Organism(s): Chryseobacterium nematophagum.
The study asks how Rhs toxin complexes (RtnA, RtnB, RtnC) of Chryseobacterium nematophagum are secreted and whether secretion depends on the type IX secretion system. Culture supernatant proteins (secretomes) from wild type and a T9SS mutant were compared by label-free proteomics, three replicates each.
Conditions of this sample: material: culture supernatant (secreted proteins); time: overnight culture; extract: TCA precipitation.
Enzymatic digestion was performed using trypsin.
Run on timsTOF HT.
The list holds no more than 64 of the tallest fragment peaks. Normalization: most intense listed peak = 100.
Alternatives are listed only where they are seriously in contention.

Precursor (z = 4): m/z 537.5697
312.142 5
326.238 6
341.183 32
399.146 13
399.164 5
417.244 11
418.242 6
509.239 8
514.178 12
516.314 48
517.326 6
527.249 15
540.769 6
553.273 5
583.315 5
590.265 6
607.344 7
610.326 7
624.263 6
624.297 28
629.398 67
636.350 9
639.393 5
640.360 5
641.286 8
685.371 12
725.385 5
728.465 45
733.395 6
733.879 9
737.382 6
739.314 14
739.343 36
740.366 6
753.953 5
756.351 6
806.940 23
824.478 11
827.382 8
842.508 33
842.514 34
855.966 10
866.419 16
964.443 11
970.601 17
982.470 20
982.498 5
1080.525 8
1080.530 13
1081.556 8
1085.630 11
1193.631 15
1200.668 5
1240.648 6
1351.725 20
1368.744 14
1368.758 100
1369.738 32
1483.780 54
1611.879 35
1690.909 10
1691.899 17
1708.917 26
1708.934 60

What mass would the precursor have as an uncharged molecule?
Result 2146.250 Da; calc: (m/z − 1.00728) × 4.

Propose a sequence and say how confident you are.
  VLLIPKDPADDKNVIVELR, probability 99%

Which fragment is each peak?
  629.398 y5
  1483.780 y13
  516.314 y4
  728.465 y6
  1611.879 y14
  842.508 y7
  341.183 int. PKD
  624.297 int. PKDPAD
  1708.917 y15
  1351.725 y12-NH3
  970.601 y8
  1691.899 y15-NH3
  527.249 int. PADDK
  1368.744 y12
  417.244 y3
  1085.630 y9
  1690.909 y15-H2O
  733.879 y13-NH3(2+)
  636.350 y11(2+)
  641.286 int. PADDKN

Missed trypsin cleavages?
The peptide has 2, after K6 and K12.

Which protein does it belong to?
Peptide chain release factor 1 (prfA, A0A3M7TDR1), residues 101 to 119.

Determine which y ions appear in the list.
y3, y4, y5, y6, y7, y8, y9, y11, y12, y13, y14 and y15.

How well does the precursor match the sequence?
The calculated value is m/z 537.5663, and the resulting error is +6.3 ppm.